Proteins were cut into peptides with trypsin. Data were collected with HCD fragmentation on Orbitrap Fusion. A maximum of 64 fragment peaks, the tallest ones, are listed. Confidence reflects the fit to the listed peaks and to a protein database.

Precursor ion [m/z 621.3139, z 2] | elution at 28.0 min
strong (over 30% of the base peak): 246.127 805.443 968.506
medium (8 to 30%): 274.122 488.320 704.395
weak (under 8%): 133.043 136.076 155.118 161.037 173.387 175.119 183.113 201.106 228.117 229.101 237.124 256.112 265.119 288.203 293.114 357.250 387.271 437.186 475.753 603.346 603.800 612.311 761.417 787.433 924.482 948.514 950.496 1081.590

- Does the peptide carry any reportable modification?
  Yes, it bears carbamidomethylation on C1.

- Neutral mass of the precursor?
  That works out to 1240.613 Da: (m/z − 1.00728) × 2.

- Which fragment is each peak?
  175.119,y1 +R
288.203,y2 +L
387.271,y3 +V
488.320,y4 +T
603.346,y5 +D
704.395,y6 +T
805.443,y7 +T
968.506,y8 +Y
1081.590,y9 +I
274.122,b2 +C(cam)I
437.186,b3 +Y
787.433,y7-H2O
950.496,y8-H2O
475.753,y8-H2O 2+
256.112,b2-H2O
133.043,a1
246.127,a2
612.311,prec-H2O 2+
237.124,int(YT-CO)
265.119,int(YT)
136.076,imm(Y)

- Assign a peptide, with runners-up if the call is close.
  C(cam)IYTTDTVLR [99%]

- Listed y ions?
  y1, y2, y3, y4, y5, y6, y7, y8 and y9.

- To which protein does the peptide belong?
  2,3-bisphosphoglycerate-dependent phosphoglycerate mutase (gpmA, A0A0D8FVC7), residues 61 to 70.